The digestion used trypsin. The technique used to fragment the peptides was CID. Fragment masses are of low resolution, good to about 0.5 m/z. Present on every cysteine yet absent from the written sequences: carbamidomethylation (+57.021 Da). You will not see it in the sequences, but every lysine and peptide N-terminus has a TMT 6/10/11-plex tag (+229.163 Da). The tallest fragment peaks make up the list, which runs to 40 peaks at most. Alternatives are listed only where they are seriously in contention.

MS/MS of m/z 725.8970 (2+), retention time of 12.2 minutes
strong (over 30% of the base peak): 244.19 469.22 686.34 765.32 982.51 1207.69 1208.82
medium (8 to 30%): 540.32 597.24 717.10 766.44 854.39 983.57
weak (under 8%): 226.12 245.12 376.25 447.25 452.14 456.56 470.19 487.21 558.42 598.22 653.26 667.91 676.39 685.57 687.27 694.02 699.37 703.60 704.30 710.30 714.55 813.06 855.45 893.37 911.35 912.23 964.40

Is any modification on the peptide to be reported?
None to report.

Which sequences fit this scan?
GSIAQPAGAPQPQ
Assignment confidence: 99%

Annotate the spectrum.
- 226.12: y2-H2O
- 244.19: y2
- 452.14: y4-NH3
- 469.22: y4
- 487.21: b3
- 540.32: b4-H2O or y5
- 558.42: b4
- 597.24: y6
- 598.22: y6 13C
- 686.34: b5
- 687.27: b5 13C
- 717.10: precursor-H2O^2+
- 765.32: y8
- 766.44: y8 13C
- 854.39: b7
- 855.45: b7 13C
- 911.35: b8
- 912.23: b8 13C
- 982.51: b9
- 983.57: b9 13C
- 1207.69: b11
- 1208.82: b11 13C